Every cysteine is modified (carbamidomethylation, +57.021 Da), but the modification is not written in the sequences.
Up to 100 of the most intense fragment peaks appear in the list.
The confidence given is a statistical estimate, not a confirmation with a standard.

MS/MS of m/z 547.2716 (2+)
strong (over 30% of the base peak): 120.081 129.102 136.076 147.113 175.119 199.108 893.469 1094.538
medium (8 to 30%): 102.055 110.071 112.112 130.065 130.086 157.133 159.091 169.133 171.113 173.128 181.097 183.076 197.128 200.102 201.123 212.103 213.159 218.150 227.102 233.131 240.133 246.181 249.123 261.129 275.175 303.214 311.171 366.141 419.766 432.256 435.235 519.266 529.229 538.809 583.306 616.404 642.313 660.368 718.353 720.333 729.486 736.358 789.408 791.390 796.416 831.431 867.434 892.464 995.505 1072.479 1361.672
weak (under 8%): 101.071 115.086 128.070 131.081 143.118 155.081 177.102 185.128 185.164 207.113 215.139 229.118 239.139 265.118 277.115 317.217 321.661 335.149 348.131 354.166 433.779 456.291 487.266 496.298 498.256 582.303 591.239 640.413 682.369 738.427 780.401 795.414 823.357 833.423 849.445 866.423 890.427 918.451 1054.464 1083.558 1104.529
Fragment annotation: 129.102 = y1-H2O, 136.076 = Imm-Y, 147.113 = y1, 199.108 = a2, 201.123 = y2-NH3, 867.434 = y7, 102.055 = Imm-E, 130.086 = y1-NH3, 227.102 = b2, 218.150 = y2, 159.091 = Imm-W, 591.239 = b5, 317.217 = y3, 780.401 = y6, 128.070 = a1
Best candidate: (+26)-EASNYWVAK
Estimated confidence: good, 85%
Mods: an acetaldehyde adduct on the N-terminus; Backbone bonds with an ion: 6 of 8; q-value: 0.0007; Measured neutral mass: 1092.529 Da; Order taken from the database: E1-A2, N4-Y5

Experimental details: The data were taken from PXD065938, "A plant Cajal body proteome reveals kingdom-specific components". The sample analysed here came from Nicotiana benthamiana. Recorded for this sample: material: leaf nuclear fractions and isolated Cajal bodies; extract: fluorescence-activated sorted nuclei and particles, crosslink reversed; method: label-free, Orbitrap Exploris 480, top20 HCD; pooled peak list. For digestion, trypsin was used. These are deconvoluted peaks, so an ion of higher charge, the precursor included, can appear at its 1+ m/z.